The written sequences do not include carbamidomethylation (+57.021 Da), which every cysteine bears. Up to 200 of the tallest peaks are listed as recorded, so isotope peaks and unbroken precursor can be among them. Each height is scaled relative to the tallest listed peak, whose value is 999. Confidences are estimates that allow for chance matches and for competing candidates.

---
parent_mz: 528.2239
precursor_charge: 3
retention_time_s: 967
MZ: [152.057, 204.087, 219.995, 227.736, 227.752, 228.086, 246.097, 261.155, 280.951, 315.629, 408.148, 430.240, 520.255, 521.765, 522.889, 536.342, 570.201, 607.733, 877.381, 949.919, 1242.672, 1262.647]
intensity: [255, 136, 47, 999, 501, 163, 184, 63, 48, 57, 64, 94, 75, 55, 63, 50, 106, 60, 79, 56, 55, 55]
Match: TGNCTATDQNCVNK
Match confidence: tentative
Neutral mass: 1581.650 Da
What each peak is: 261.16 [y2]; 520.26 [y4]; 877.38 [y7]

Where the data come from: Protein digestion was performed with trypsin. Fragmentation = HCD.